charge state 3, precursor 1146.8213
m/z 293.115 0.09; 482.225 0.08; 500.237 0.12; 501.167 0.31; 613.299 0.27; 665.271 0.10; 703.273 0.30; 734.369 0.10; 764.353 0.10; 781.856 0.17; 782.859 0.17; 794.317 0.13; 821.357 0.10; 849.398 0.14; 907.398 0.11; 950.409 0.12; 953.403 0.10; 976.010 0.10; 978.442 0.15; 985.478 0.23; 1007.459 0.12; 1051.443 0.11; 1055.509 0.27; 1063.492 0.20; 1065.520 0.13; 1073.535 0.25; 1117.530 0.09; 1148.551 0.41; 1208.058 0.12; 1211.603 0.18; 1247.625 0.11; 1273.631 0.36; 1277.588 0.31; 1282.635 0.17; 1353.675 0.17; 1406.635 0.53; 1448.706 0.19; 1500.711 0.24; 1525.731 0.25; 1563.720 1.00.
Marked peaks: b5 500.237, b9 985.478, b10 +Y 1148.551, b11 +E 1277.588, b12 +E 1406.635, b14++ +VG 781.856, y2-H2O 293.115, b5-H2O 482.225
What it could be:
  EDLAALEKDYEEVGIETAEGEGEEEGYGDEY (low, 60%)

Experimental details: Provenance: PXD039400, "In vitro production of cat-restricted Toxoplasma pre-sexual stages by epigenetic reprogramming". The study covers Homo sapiens and Toxoplasma gondii RH. Sample details: strain: RH AP2XII-1 mAID / AP2XI-2 mAID; material: infected human foreskin fibroblast cells; genotype: AP2XII-1 and AP2XI-2 conditional double knockdown (auxin-inducible degron); treatment: indole-3-acetic acid (AP2 depletion); time: 48 h; medium: DMEM with 10% fetal bovine serum. Proteolysis: trypsin. The mass spectrometer used for acquisition was Q Exactive HF.